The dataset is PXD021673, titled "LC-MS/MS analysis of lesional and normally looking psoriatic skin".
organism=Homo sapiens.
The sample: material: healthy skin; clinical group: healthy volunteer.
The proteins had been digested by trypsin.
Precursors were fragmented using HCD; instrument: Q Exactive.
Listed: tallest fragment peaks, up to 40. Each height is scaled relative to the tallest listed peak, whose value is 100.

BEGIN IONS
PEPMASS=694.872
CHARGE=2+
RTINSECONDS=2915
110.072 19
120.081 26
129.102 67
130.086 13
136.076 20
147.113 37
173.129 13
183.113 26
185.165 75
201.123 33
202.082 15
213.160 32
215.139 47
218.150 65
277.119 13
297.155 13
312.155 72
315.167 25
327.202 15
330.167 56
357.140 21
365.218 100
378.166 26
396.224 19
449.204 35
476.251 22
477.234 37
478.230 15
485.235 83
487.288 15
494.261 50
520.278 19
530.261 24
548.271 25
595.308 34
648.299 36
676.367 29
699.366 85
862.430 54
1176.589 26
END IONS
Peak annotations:
| m/z | ion |
|---|---|
| 699.366 | y(7) |
| 485.235 | int PDGSK |
| 185.165 | a(2) |
| 862.430 | y(8) |
| 215.139 | y(2) |
| 213.160 | b(2) |
| 1176.589 | y(11) |
| 315.167 | int NSL |
| 357.140 | int PDGS |
| 136.076 | Y immonium |
| 396.224 | b(4)-H2O |
| 487.288 | y(5) |
| 478.230 | int NSLY |
| 327.202 | b(3) |
| 297.155 | int NSL-H2O |
Shortlist:
#1 LVNSLYPDGSKPV - very strong
PTMs: none
Monoisotopic mass: 1387.7347 Da
Share of listed intensity explained: 38%
From protein: Transgelin (TAGLN, Q01995)
Peptide ends: one end was not made by the enzyme
Order not fixed by the main ion series: L1-V2, S4-L5, P7-D8, G9-K11, P12-V13